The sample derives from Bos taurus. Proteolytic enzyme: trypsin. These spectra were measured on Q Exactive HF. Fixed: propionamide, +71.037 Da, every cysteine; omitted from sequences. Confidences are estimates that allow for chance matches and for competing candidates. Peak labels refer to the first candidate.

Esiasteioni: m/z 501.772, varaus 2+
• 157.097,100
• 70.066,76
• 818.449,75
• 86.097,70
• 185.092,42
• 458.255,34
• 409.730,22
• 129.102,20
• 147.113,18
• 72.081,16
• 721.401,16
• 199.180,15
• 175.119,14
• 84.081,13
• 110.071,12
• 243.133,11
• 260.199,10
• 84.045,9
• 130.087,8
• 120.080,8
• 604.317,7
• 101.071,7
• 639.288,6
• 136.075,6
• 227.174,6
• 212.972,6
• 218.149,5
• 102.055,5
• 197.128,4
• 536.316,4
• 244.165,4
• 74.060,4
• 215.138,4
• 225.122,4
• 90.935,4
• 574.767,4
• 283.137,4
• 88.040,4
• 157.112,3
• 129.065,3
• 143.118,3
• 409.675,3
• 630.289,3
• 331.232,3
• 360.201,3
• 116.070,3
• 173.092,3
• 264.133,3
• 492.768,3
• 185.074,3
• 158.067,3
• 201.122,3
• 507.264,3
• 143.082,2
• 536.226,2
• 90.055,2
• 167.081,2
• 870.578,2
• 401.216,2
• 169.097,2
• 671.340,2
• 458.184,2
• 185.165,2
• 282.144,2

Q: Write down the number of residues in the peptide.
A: The peptide has 9 residues.

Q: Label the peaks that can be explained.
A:
mz,ion
175.12,y(1) +R
536.32,y(4) +TLF
721.40,y(6) +GQ
818.45,y(7) +P
409.73,y(7)²⁺
458.26,y(8)²⁺ +P
185.09,b(2) +SP
282.14,b(3) +P
401.22,y(7)-NH3²⁺
167.08,b(2)-H2O
264.13,b(3)-H2O
157.10,a(2)
492.77,parent-H2O²⁺
197.13,TL-H2O internal
215.14,TL internal
283.14,PGQ internal
70.07,immonium P
74.06,immonium T
84.05,immonium Q-NH3
86.10,immonium L/I
101.07,immonium Q
120.08,immonium F

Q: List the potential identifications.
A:
1) SPPGQTLFR - 0.95

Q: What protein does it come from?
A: Protein O-glucosyltransferase 3 (POGLUT3, A0A3Q1MGM6), residues 65 to 73.

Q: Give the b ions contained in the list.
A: b2 and b3.

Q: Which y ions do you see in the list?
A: y1, y4, y6, y7 and y8.

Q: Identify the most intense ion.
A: Identity of m/z 157.097: a(2) - the first 2 residues (SP), charge 1+, minus CO.